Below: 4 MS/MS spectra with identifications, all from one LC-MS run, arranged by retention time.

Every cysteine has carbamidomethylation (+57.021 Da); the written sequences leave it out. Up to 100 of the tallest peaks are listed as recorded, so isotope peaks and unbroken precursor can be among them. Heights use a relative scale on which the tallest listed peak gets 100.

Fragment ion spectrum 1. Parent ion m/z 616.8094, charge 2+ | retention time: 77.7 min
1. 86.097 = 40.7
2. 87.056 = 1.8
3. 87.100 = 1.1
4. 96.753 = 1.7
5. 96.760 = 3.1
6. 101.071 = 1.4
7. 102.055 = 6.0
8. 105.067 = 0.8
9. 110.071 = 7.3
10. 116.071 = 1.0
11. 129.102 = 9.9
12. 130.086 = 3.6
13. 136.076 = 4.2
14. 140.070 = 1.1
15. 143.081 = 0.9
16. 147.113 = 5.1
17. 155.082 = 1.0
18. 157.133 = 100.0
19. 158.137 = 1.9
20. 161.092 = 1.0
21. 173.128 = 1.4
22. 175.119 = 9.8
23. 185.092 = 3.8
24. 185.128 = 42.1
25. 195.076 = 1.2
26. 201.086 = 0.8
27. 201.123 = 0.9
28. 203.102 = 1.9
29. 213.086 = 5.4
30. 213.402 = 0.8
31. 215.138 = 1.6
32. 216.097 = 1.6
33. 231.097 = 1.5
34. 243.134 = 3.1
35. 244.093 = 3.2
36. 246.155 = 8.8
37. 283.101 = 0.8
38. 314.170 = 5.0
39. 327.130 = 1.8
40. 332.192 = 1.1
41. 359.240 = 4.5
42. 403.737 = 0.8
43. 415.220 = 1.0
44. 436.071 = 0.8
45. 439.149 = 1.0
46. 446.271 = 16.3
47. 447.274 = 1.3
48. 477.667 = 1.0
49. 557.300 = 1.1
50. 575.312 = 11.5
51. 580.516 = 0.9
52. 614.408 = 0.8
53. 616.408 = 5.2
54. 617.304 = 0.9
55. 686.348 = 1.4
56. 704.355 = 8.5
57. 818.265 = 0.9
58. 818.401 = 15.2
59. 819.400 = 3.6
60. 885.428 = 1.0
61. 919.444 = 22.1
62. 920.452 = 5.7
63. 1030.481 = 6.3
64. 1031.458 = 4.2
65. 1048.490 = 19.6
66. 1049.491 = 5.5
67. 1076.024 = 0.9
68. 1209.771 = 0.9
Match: AIETNEESLAR 0.99
Cleavages seen: 9 of 10
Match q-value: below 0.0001
Protein: Caprin-1 dimerization domain-containing protein (TRIADDRAFT_62347, B3SDI8)
Peak annotations: y(1) at 175.119; y(2) at 246.155; y(3) at 359.240; y(4) at 446.271; y(5) at 575.312; y(6) at 704.355; y(7) at 818.401; y(8) at 919.444; y(9) at 1048.490; b(2) at 185.128; b(3) at 314.170; b(4) at 415.220; y(5)-H2O at 557.300; y(6)-H2O at 686.348; y(9)-H2O at 1030.481; y(9)-NH3 at 1031.458; a(2) at 157.133; SL-CO internal at 173.128; SL internal at 201.123; ET-CO internal at 203.102; ET-H2O internal at 213.086; IE-CO internal at 215.138; TN internal at 216.097; ET internal at 231.097; IE internal at 243.134; NE internal at 244.093; immonium L/I at 86.097; immonium N at 87.056; immonium E at 102.055; immonium L/I isotope at 87.100; a(2) isotope at 158.137; y(4) isotope at 447.274; y(7) isotope at 819.400; y(8) isotope at 920.452; y(9) isotope at 1049.491

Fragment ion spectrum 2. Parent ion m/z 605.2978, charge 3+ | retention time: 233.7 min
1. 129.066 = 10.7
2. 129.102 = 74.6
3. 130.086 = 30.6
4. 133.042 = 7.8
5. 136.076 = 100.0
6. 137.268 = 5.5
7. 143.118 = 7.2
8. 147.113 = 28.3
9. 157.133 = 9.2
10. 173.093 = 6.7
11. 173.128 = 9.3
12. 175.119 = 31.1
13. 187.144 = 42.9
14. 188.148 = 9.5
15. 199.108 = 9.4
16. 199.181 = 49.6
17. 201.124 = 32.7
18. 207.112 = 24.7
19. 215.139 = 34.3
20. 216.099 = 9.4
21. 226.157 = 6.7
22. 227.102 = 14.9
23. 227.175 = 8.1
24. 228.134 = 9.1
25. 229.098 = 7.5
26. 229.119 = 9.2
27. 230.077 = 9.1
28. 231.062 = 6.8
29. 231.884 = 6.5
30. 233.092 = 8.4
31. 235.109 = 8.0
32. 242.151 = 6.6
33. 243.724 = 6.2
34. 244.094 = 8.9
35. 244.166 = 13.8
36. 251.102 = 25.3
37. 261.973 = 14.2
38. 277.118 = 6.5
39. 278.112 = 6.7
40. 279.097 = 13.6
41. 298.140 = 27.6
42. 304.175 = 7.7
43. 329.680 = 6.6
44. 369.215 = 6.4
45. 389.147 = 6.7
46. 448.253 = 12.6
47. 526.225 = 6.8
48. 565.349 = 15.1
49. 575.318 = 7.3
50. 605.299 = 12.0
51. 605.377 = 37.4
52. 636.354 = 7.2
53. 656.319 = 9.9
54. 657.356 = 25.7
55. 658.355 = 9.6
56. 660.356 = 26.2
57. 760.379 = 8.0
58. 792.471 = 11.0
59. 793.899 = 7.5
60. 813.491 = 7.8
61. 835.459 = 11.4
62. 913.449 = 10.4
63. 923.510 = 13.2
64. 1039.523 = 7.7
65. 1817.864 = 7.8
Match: YDTDPEAVMNIALHPK 0.90
Cleavages seen: 7 of 15
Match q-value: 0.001
Protein: Uncharacterized protein (TRIADDRAFT_64094, B3S197)
Peak annotations: y(1) at 147.113; y(2) at 244.166; y(5) at 565.349; y(7) at 792.471; y(8) at 923.510; y(12)++ at 660.356; b(2) at 279.097; y(1)-H2O at 129.102; y(1)-NH3 at 130.086; y(2)-H2O at 226.157; a(2) at 251.102; precursor+++ at 605.299; PEA internal at 298.140; immonium Y at 136.076

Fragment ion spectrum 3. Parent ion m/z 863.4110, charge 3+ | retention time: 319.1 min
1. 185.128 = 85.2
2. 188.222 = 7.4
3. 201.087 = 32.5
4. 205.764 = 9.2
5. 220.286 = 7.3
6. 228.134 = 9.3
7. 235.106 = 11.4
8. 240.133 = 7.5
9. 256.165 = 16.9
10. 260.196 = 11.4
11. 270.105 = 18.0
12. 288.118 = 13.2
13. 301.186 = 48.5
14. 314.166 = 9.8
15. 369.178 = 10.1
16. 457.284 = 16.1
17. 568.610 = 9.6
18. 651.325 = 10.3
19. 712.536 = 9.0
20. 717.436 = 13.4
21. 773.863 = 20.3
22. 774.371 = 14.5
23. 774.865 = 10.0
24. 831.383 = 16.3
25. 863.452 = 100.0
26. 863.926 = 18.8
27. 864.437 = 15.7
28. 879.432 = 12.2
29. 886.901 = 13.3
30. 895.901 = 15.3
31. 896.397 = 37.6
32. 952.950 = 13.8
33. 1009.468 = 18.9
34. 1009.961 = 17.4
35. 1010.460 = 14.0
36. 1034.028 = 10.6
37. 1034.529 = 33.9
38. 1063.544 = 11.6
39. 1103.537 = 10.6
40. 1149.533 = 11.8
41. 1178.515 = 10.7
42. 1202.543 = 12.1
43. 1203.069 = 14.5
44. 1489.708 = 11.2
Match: ALAESVNIEDGPNEDGEMFLRPGK 0.90
Cleavages seen: 11 of 23
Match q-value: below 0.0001
Protein: Cytochrome c1, heme protein, mitochondrial (TRIADDRAFT_37081, B3RJF4)
Peak annotations: y(3) at 301.186; y(4) at 457.284; y(6) at 717.436; y(9) at 1034.529; y(13) at 1489.708; y(14)++ at 773.863; y(15)++ at 831.383; y(16)++ at 895.901; y(18)++ at 1009.468; y(22)++ at 1202.543; b(2) at 185.128; b(3) at 256.165; y(16)-H2O++ at 886.901; AE internal at 201.087; NI internal at 228.134; DGP internal at 270.105; AES internal at 288.118; y(14)++ isotope at 774.371; y(18)++ isotope at 1009.961; y(18)++ 2nd isotope at 1010.460

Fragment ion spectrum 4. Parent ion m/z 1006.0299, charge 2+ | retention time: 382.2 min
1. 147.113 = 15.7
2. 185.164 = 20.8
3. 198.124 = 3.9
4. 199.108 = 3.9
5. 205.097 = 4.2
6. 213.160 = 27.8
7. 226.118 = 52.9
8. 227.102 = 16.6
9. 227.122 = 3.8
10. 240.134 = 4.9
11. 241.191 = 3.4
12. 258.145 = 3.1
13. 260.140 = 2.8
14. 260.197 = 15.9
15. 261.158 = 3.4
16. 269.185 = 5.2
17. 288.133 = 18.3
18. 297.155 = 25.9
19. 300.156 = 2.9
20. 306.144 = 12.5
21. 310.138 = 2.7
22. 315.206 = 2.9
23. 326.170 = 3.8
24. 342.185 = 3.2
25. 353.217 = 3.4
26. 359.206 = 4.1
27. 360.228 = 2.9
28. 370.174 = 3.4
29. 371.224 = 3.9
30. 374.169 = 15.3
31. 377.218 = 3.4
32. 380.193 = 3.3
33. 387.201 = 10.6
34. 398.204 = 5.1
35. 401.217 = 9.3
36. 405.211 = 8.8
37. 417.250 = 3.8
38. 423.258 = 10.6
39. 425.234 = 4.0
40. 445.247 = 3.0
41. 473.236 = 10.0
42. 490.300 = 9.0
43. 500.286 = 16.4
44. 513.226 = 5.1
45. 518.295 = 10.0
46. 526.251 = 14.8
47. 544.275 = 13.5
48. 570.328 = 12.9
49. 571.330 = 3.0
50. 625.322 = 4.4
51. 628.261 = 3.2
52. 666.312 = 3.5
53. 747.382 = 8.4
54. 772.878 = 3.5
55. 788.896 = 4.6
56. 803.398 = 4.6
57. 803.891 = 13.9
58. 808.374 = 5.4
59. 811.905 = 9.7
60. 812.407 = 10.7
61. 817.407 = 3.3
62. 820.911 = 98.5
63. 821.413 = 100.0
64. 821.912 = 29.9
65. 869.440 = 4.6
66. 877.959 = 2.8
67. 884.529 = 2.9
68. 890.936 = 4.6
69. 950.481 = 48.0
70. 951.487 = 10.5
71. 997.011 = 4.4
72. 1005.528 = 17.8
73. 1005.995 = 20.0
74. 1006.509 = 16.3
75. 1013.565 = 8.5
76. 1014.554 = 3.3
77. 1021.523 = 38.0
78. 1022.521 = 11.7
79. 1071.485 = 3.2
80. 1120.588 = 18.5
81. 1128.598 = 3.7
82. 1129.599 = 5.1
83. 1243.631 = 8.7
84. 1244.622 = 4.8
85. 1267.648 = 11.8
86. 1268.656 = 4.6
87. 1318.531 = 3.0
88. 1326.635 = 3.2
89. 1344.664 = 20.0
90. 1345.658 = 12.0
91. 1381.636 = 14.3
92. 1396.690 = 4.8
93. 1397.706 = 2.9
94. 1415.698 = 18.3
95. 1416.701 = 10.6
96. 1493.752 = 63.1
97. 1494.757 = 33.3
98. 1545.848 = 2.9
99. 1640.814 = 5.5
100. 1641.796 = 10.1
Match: VLFGTPEFVAPEVVSYEK 0.90
Cleavages seen: 12 of 17
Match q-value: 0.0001
Protein: Protein kinase domain-containing protein (TRIADDRAFT_22731, B3RRX2)
Peak annotations: y(1) at 147.113; y(4) at 526.251; y(5) at 625.322; y(8) at 950.481; y(9) at 1021.523; y(10) at 1120.588; y(11) at 1267.648; y(12) at 1396.690; y(13) at 1493.752; y(13)++ at 747.382; b(2) at 213.160; b(3) at 360.228; b(4) at 417.250; b(5) at 518.295; y(2)-H2O at 258.145; y(14)-H2O++ at 788.896; y(15)-H2O++ at 817.407; y(16)-H2O++ at 890.936; b(5)-H2O at 500.286; a(2) at 185.164; a(5) at 490.300; precursor-H2O++ at 997.011; FGT-H2O internal at 288.133; FGT internal at 306.144; PEV internal at 326.170; PEF internal at 374.169; PEFV internal at 473.236; PEFVA internal at 544.275; y(8) isotope at 951.487; y(9) isotope at 1022.521; y(11) isotope at 1268.656; y(13) isotope at 1494.757

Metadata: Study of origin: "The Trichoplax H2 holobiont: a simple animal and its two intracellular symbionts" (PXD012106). The sample under study is from Trichoplax sp. H2. Protease: trypsin. Mass spectrometer Q Exactive, fragmentation HCD.